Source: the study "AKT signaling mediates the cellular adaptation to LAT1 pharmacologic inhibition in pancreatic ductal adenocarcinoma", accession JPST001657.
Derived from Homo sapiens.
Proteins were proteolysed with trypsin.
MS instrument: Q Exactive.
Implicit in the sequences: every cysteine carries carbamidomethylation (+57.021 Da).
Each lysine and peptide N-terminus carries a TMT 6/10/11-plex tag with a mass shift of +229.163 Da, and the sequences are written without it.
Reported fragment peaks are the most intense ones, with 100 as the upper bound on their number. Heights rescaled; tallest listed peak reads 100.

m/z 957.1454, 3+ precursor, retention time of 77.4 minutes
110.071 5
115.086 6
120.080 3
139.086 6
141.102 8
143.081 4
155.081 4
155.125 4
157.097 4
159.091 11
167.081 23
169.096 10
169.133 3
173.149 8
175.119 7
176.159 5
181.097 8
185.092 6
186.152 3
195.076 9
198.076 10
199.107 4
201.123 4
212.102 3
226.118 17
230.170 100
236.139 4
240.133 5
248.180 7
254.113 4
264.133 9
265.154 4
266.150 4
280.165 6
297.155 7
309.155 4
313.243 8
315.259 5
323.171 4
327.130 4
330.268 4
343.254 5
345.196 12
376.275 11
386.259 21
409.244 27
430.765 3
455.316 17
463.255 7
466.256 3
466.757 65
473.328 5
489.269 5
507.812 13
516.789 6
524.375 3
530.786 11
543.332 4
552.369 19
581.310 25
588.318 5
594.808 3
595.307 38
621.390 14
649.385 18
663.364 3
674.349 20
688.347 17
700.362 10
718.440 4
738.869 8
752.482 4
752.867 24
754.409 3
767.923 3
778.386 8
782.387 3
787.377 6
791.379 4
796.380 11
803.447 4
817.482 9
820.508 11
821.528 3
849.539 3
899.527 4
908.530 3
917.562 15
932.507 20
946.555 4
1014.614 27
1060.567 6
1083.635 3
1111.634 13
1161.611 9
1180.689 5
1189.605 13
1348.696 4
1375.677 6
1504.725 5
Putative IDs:
1) DKDDQEWESPS[+79.9663]PPKPTVF: 0.70
2) DKDDQEWES[+79.9663]PSPPKPTVF: 0.30
These differ only in where the modification sits.
Assigned peaks (best match):
- tag ion, 230.170
- b4^2, 466.757
- b6^2, 595.307
- y7, 1014.614
- b3^2, 409.244
- b8^2, 752.867
- internal SP-H2O, 167.081
- b4, 932.507
- y10-H2O^2, 674.349
- internal PPK, 552.369
- b7^2, 688.347
- internal PK, 455.316
- y6, 917.562
- y7^2, 507.812
- b6, 1189.605
- b1, 345.196
- Imm-W, 159.091
- b5^2, 530.786
- y5, 820.508
- b9^2, 796.380
- a6, 1161.611
- b3, 817.482
- internal PT-H2O, 181.097
- y11-H2O^2, 738.869
- y4, 463.255
- b5, 1060.567
- b7, 1375.677
- internal SP, 185.092
- b9-H2O^2, 787.377
- b8, 1504.725
- y9-H3PO4, 1180.689
- internal KDD, 588.318
- internal PKPTV, 752.482
- internal PT, 199.107
- y2, 265.154
- internal SP-CO, 157.097
- internal TV, 201.123
- y8-H3PO4, 1083.635
- Imm-F, 120.080
- internal PPKPTV, 849.539